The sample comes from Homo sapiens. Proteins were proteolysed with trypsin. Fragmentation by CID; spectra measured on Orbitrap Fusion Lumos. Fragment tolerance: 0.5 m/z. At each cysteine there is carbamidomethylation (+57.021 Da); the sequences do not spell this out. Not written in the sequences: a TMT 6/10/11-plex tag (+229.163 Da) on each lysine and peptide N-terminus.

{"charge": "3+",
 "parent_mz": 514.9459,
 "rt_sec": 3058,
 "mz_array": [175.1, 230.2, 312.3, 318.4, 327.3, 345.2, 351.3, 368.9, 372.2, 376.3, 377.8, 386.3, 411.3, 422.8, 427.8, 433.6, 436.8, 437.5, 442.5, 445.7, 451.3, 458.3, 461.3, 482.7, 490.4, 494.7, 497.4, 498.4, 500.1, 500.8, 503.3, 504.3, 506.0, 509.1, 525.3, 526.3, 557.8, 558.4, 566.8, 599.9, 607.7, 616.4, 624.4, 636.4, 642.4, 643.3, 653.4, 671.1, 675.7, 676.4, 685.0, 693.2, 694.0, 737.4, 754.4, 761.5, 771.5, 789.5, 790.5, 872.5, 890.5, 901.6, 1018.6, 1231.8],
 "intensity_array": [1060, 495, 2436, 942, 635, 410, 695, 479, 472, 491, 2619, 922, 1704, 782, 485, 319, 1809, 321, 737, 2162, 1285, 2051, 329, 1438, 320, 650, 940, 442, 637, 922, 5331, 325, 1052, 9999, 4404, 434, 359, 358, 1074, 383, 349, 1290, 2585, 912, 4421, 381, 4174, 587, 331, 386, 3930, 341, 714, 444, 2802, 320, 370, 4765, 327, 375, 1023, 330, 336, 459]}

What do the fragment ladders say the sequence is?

In neutral form, the 3+ precursor at m/z 514.9459 has a mass of 1541.816 Da.

Start at 19.018 (water plus a proton) and follow the y series from the C-terminus:
y1 175.1: +156.1 = R
y2 312.3: +137.2 = H
y3 411.3: +99.0 = V
y4 525.3: +114.0 = N
y5 653.4: +128.1 = Q
y6 754.4: +101.0 = T
y7 901.6: +147.2 = F
The gap from the last y ion to the whole peptide (MH+) is 641.2, which corresponds to unidentified residues

From a start of one proton (1.007), the b ions read from the N-terminal end:
b1 345.2: +344.2 = D with the terminal +229.16
b2 458.3: +113.1 = L/I
b4 642.4: +184.1 = perhaps A + L/I, or P + S (order unknown)
b5 789.5: +147.1 = F
b6 890.5: +101.0 = T
b7 1018.6: +128.1 = Q
b9 1231.8: +213.2 = perhaps G + R, or N + V (order unknown)
The gap from the last b ion to the whole peptide (MH+, less water) is 293.0, which corresponds to perhaps H + R (order unknown)

The steps fix DL[gap 184.1]FTQNVHR, where a mass stands for residues that they leave open. L stands for leucine or isoleucine, which have the same mass.

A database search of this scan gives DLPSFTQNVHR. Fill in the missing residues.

The gap of 184.1 is PS, calculated 184.085.
The peptide's calculated mass is 1541.815 Da.

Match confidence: confident
Fragment annotation: 175.1 y1; 312.3 y2; 327.3 y5++; 345.2 b1; 377.8 y6++; 386.3 b5-H2O++; 411.3 y3; 436.8 b6-H2O++; 445.7 b6++; 451.3 y7++; 458.3 b2; 500.8 b7-H2O++; 509.1 precursor-H2O+++; 525.3 y4; 526.3 y4 isotope; 557.8 b8-H2O++; 566.8 b8++; 599.9 y10++; 616.4 b9++; 624.4 b4-H2O; 636.4 y5-NH3; 642.4 b4; 643.3 b4 isotope; 653.4 y5; 685.0 b10++; 737.4 y6-NH3; 754.4 y6; 771.5 b5-H2O; 789.5 b5; 790.5 b5 isotope; 872.5 b6-H2O; 890.5 b6; 901.6 y7; 1018.6 b7; 1231.8 b9